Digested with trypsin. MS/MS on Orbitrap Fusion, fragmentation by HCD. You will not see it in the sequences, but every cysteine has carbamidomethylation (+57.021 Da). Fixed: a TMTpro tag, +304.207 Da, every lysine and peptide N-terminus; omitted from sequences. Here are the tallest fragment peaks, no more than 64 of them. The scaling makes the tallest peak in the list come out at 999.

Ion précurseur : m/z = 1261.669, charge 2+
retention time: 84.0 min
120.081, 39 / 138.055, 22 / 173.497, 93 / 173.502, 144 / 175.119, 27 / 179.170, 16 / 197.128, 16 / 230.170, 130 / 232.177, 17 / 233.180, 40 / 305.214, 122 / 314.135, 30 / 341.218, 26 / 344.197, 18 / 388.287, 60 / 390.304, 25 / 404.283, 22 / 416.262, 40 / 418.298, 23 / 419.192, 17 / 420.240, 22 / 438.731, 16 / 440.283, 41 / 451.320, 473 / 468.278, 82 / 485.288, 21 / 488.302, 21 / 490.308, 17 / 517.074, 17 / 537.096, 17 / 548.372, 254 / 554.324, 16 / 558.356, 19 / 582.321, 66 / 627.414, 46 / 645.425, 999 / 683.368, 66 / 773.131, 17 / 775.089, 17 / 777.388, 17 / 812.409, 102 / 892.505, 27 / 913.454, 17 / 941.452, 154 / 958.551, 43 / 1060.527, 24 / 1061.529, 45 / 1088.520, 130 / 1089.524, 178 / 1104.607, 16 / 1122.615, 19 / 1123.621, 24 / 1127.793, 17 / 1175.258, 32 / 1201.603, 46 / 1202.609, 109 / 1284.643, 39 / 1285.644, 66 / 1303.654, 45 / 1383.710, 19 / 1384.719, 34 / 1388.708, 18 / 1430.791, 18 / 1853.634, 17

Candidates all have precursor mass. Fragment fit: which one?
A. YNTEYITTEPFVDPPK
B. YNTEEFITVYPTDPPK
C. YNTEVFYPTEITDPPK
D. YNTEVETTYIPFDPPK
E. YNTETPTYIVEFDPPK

YNTEEFITVYPTDPPK, option B.

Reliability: near certain, 99%
Assigned peaks: y1 = 451.320, y2 = 548.372, y3 = 645.425, y6 = 958.551, b1 = 468.278, b2 = 582.321, b3 = 683.368, b4 = 812.409, b5 = 941.452, b6 = 1088.520, b7 = 1201.603, y3-H2O = 627.414, b8-H2O = 1284.643, b9-H2O = 1383.710, a1 = 440.283, a2 = 554.324, a5 = 913.454, a6 = 1060.527, PTD internal = 314.135, F immonium = 120.081, tag ion = 305.214